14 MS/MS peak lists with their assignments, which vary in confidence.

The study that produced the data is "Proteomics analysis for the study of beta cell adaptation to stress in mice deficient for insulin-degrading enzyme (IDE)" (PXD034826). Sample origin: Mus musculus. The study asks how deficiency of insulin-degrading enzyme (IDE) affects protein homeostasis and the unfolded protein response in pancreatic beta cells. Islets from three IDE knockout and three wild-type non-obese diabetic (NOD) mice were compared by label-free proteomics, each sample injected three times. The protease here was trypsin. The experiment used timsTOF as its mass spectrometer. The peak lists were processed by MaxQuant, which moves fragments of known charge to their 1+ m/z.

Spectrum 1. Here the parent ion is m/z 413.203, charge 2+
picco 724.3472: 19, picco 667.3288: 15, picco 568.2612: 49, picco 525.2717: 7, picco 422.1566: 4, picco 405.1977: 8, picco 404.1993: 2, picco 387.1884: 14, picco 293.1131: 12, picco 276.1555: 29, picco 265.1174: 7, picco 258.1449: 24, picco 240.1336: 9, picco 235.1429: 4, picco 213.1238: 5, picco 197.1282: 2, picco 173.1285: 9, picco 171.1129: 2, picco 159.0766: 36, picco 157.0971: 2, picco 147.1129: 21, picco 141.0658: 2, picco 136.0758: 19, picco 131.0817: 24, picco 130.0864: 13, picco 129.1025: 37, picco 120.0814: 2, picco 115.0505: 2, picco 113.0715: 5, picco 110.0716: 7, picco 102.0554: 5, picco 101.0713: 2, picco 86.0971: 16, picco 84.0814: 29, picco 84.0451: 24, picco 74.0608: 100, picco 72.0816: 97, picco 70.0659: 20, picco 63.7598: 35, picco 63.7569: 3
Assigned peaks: 147.1129 -> y_1 | 276.1555 -> y_2 | 405.1977 -> y_3 | 568.2612 -> y_4 | 667.3288 -> y_5 | 724.3472 -> y_6 | 159.0766 -> b_2 | 258.1449 -> b_3 | 129.1025 -> y_1-H2O | 130.0864 -> y_1-NH3 | 387.1884 -> y_3-H2O | 141.0658 -> b_2-H2O | 240.1336 -> b_3-H2O | 74.0608 -> a_1 | 131.0817 -> a_2 | 404.1993 -> p-H2O^2+ | 157.0971 -> int. GV | 265.1174 -> int. YE-CO | 293.1131 -> int. YE | 422.1566 -> int. YEE | 72.0816 -> V immonium | 84.0451 -> E-H2O immonium | 84.0814 -> K-NH3 immonium | 102.0554 -> E immonium | 136.0758 -> Y immonium
Top hit: TGVYEEK, 0.99
Modifications: none
Bond coverage: 6 of 6
From protein: Calnexin (Canx, P35564)
Organism: Mus musculus
Order not fixed by the main ion series: none

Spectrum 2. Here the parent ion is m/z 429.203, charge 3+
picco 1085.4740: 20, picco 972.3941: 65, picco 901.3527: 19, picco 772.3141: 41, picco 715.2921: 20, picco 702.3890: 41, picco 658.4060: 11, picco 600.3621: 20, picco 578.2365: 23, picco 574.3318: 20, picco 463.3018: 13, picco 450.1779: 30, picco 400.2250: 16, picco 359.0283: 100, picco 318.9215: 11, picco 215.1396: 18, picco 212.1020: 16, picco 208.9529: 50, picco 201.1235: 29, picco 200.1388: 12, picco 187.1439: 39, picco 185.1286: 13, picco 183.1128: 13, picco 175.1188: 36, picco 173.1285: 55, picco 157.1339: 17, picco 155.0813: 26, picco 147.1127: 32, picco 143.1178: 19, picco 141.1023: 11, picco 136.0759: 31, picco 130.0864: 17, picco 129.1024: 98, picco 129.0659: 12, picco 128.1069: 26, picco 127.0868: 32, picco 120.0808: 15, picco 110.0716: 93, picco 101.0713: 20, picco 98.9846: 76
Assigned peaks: 175.1188 -> y_1 | 450.1779 -> y_3 | 578.2365 -> y_4 | 715.2921 -> y_5 | 772.3141 -> y_6 | 901.3527 -> y_7 | 972.3941 -> y_8 | 1085.4740 -> y_9 | 201.1235 -> b_2 | 183.1128 -> b_2-H2O | 173.1285 -> a_2 | 101.0713 -> Q immonium | 110.0716 -> H immonium
Top hit: VTLAEGHQC[+57.0215]DR, 0.99
Modifications: carbamidomethylation on C9
Bond coverage: 8 of 10
From protein: von Willebrand factor A domain-containing protein 5B2 (Vwa5b2, Q3UR50)
Organism: Mus musculus
Order not fixed by the main ion series: V1-T2, C9-D10

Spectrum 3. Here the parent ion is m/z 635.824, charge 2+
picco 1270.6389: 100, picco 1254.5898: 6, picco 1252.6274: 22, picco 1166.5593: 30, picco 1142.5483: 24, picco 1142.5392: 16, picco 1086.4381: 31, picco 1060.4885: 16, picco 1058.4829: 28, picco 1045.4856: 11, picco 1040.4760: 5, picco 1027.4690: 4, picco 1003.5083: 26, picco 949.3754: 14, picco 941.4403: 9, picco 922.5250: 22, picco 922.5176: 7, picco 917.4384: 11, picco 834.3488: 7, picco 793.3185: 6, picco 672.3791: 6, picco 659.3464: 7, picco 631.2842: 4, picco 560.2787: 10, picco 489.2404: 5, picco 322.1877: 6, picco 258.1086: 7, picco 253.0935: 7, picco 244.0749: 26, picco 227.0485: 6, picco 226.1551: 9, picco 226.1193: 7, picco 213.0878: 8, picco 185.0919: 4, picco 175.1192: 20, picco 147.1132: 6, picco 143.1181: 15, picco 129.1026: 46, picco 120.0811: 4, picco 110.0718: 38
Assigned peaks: 175.1192 -> y_1 | 489.2404 -> y_5 | 560.2787 -> y_6 | 659.3464 -> y_7 | 917.4384 -> y_9 | 1045.4856 -> y_10 | 1142.5392 -> y_11 | 226.1551 -> b_2 | 1027.4690 -> y_10-H2O | 1270.6389 -> p
Top hit: KPQEEVAGGAER, 0.90
Modifications: none
Bond coverage: 7 of 11
From protein: G-protein coupled receptor-associated sorting protein 2 (Gprasp2, Q8BUY8)
Organism: Mus musculus
Order not fixed by the main ion series: G8-E11

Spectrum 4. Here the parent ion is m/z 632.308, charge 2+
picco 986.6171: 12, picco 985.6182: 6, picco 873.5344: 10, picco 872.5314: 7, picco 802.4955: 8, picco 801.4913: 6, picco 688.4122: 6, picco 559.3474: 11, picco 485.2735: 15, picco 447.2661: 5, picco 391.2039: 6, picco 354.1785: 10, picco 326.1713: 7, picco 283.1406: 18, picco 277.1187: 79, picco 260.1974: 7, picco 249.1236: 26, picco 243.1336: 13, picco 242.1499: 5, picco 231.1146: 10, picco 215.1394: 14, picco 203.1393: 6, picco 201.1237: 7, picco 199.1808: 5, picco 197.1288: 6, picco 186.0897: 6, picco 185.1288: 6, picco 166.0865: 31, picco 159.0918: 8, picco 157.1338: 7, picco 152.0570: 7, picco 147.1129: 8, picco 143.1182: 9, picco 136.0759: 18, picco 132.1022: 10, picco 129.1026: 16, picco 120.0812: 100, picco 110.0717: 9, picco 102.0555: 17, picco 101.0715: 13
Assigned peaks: 147.1129 -> y_1 | 260.1974 -> y_2 | 559.3474 -> y_5 | 277.1187 -> b_2 | 129.1026 -> y_1-H2O | 102.0555 -> a_1 | 249.1236 -> a_2 | 157.1338 -> int. IA-CO | 185.1288 -> int. IA | 215.1394 -> int. EI-CO | 243.1336 -> int. EI | 120.0812 -> F immonium
Top hit: EFDSPEIADLK, 0.90
Modifications: none
Bond coverage: 4 of 10
From protein: RCC1 and BTB domain-containing protein 1 (Rcbtb1, Q6NXM2)
Organism: Mus musculus
Order not fixed by the main ion series: E1-F2, D3-E6, I7-D9

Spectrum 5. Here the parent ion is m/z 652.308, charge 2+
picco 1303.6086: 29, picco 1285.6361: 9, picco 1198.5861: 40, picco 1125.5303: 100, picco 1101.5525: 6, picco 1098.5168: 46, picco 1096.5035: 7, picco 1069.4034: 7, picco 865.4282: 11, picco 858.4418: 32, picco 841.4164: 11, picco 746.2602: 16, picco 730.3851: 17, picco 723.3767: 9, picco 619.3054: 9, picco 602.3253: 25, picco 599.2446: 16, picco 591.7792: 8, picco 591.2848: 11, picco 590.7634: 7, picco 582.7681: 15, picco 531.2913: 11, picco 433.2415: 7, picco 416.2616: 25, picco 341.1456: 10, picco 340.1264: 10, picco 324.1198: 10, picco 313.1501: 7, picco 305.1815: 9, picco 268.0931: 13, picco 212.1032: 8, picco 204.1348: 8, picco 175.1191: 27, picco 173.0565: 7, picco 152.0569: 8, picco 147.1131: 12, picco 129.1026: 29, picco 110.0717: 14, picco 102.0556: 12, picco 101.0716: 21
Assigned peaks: 175.1191 -> y_1 | 865.4282 -> y_7 | 1101.5525 -> y_9 | 340.1264 -> b_3 | 1303.6086 -> p | 110.0717 -> H immonium
Top hit: DSHVDSHLHTR, 0.90
Modifications: none
Bond coverage: 4 of 10
From protein: Aminomethyltransferase, mitochondrial (Amt, Q8CFA2)
Organism: Mus musculus
Order not fixed by the main ion series: D1-S2, D5-T10

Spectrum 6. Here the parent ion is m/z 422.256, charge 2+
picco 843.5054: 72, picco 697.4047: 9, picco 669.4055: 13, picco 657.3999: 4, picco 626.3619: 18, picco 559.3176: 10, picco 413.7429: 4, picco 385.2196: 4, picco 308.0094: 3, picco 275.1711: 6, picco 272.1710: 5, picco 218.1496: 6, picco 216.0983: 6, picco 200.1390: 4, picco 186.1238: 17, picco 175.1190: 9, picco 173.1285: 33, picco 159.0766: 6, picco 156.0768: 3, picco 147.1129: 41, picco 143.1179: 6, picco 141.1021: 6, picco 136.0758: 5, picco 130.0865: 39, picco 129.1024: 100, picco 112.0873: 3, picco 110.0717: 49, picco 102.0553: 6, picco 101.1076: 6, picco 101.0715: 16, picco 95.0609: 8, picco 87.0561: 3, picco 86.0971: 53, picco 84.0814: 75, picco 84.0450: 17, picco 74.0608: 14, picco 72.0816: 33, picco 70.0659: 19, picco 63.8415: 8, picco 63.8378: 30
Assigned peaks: 147.1129 -> y_1 | 218.1496 -> y_2 | 275.1711 -> y_3 | 385.2196 -> b_3 | 626.3619 -> b_6 | 697.4047 -> b_7 | 129.1024 -> y_1-H2O | 130.0865 -> y_1-NH3 | 200.1390 -> y_2-H2O | 669.4055 -> a_7 | 413.7429 -> p-NH3^2+ | 843.5054 -> p | 72.0816 -> V immonium | 84.0450 -> E-H2O immonium | 84.0814 -> K-NH3 immonium | 86.0971 -> L/I immonium | 101.1076 -> K immonium | 102.0553 -> E immonium | 112.0873 -> R-NH3 immonium
Top hit: RVELAGAK, 0.98
Modifications: none
Bond coverage: 4 of 7
From protein: Septin-9 (Septin9, Q80UG5)
Organism: Mus musculus
Order not fixed by the main ion series: R1-E3, L4-A5

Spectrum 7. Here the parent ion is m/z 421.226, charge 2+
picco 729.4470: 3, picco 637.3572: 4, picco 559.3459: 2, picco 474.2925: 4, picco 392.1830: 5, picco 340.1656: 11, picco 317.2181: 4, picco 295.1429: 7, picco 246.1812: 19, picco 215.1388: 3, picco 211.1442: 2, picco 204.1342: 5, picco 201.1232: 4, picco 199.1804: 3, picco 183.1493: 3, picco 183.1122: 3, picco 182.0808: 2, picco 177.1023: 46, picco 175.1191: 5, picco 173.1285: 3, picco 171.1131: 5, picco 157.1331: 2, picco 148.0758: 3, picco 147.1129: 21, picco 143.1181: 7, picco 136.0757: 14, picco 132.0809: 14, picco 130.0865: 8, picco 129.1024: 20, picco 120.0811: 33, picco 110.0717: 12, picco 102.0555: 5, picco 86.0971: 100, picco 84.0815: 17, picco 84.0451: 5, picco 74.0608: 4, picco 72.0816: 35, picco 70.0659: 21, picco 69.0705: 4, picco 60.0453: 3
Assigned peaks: none made
Top hit: not identified

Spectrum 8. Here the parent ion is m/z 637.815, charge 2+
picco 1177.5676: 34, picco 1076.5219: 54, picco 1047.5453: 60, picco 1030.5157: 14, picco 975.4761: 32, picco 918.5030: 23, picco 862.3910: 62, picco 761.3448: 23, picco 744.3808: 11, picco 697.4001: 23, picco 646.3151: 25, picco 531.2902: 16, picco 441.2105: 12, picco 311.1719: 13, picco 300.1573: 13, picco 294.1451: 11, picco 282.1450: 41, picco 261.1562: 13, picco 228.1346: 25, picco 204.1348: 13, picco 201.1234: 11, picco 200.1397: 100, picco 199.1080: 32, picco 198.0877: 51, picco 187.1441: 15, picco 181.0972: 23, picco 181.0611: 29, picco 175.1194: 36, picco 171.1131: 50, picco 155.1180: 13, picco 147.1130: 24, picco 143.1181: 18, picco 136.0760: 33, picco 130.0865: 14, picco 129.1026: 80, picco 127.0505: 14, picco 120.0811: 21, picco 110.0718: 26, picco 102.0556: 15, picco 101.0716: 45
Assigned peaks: 175.1194 -> y_1 | 862.3910 -> y_7 | 975.4761 -> y_8 | 171.1131 -> b_2 | 300.1573 -> b_3 | 282.1450 -> b_3-H2O | 143.1181 -> a_2 | 102.0556 -> E immonium
Top hit: IGELEDESLNR, 0.70

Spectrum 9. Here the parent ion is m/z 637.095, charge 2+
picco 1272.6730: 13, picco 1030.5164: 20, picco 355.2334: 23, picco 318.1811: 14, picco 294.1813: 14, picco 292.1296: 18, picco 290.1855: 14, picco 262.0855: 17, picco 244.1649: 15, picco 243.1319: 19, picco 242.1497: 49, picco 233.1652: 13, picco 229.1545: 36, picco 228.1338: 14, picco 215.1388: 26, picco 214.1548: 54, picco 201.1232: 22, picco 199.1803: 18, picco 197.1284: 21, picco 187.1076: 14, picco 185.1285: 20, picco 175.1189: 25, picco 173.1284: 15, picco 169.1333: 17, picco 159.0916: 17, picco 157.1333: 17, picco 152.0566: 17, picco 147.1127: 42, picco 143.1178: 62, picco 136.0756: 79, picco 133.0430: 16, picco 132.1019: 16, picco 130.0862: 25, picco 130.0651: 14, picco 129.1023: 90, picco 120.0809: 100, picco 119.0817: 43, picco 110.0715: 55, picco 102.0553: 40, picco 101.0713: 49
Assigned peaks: none made
Top hit: no peptide assigned

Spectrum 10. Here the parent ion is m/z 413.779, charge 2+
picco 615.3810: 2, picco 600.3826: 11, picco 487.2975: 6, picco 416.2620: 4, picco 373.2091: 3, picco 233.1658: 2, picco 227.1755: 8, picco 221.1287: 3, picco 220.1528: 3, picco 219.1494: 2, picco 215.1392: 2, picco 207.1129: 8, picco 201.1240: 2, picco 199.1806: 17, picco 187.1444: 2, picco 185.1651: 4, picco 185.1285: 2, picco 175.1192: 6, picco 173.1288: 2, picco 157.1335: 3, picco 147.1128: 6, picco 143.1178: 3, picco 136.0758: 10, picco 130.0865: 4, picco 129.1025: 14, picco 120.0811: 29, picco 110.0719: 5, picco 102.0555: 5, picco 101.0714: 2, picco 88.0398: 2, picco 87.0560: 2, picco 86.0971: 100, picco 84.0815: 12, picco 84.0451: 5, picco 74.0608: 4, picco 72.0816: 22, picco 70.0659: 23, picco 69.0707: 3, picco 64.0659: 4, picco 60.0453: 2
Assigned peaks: 175.1192 -> y_1 | 416.2620 -> y_4 | 487.2975 -> y_5 | 600.3826 -> y_6 | 227.1755 -> b_2 | 199.1806 -> a_2 | 157.1335 -> int. LA-CO | 185.1285 -> int. LA | 86.0971 -> L/I immonium
Top hit: LILAGALR, 0.40 / LLLAALGR, 0.20
More than one sequence is compatible with the scan.

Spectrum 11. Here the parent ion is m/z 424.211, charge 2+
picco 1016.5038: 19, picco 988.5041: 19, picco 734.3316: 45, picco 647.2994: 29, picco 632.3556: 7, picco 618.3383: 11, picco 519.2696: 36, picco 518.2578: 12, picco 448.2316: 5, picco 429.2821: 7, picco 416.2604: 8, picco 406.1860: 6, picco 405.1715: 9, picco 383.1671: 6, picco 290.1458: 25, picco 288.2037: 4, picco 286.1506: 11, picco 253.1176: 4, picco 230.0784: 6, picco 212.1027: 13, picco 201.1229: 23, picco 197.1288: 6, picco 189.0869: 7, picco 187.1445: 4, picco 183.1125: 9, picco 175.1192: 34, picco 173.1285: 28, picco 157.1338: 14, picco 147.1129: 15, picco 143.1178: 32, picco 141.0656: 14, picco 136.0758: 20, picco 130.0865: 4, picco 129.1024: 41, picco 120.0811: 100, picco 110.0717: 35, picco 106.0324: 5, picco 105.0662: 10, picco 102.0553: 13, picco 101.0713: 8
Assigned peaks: 175.1192 -> y_1 | 290.1458 -> y_2 | 405.1715 -> y_3 | 518.2578 -> y_4 | 647.2994 -> y_5 | 734.3316 -> y_6 | 201.1229 -> b_2 | 183.1125 -> b_2-H2O | 173.1285 -> a_2 | 102.0553 -> E immonium
Top hit: LSELDDR, 0.50 / ISELDDR, 0.50
Leucine and isoleucine cannot be told apart here.

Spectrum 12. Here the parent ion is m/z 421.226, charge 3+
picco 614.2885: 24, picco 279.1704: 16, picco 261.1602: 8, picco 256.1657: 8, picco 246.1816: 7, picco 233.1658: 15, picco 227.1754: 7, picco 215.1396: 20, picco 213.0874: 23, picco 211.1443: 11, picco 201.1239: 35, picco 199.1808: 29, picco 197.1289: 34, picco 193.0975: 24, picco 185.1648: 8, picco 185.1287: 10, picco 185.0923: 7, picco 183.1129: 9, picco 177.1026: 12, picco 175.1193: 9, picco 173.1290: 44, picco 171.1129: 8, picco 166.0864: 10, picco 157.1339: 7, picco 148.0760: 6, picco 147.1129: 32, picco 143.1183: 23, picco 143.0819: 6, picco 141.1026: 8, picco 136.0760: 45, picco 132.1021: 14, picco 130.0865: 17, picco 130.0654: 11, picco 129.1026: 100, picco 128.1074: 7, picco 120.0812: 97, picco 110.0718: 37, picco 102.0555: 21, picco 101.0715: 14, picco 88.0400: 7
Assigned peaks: 147.1129 -> y_1 | 201.1239 -> b_2 | 129.1026 -> y_1-H2O | 130.0865 -> y_1-NH3 | 183.1129 -> b_2-H2O | 173.1290 -> a_2 | 102.0555 -> E immonium | 110.0718 -> H immonium | 120.0812 -> F immonium
Top hit: TVVTGIEMFHK, 0.30

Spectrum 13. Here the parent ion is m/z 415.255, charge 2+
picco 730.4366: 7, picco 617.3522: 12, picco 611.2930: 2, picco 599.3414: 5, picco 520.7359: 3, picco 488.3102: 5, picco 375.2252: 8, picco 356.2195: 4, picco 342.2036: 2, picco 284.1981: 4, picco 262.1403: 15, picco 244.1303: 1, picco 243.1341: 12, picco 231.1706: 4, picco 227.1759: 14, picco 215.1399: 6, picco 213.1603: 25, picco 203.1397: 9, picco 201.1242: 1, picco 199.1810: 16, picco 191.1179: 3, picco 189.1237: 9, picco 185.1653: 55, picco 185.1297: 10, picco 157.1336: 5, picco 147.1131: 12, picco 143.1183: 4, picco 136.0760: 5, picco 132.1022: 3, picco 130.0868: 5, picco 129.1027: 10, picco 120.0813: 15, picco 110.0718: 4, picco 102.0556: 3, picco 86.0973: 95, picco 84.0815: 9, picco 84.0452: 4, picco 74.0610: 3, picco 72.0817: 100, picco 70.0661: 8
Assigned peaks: 147.1131 -> y_1 | 262.1403 -> y_2 | 375.2252 -> y_3 | 488.3102 -> y_4 | 617.3522 -> y_5 | 730.4366 -> y_6 | 213.1603 -> b_2 | 342.2036 -> b_3 | 129.1027 -> y_1-H2O | 130.0868 -> y_1-NH3 | 244.1303 -> y_2-H2O | 599.3414 -> y_5-H2O | 185.1653 -> a_2 | 199.1810 -> int. LL-CO | 215.1399 -> int. LE-CO | 227.1759 -> int. LL | 243.1341 -> int. LE | 356.2195 -> int. LEL | 72.0817 -> V immonium | 84.0452 -> E-H2O immonium | 84.0815 -> K-NH3 immonium | 86.0973 -> L/I immonium | 102.0556 -> E immonium
Top hit: VLELLDK, 0.95
Modifications: none
Bond coverage: 6 of 6
Order not fixed by the main ion series: none

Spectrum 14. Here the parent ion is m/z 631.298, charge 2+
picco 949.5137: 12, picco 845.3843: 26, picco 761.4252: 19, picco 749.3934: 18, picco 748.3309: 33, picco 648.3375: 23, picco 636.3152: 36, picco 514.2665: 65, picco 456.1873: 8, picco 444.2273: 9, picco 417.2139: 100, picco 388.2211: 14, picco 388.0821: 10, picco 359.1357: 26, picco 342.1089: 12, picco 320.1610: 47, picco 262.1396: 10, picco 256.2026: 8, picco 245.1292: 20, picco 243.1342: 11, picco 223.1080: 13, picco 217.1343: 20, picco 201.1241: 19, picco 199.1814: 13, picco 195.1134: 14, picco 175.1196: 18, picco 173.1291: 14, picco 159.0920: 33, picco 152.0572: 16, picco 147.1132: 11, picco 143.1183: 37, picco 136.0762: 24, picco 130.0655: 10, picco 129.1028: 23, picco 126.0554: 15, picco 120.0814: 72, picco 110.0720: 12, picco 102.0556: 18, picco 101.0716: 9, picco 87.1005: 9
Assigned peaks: none made
Top hit: no peptide assigned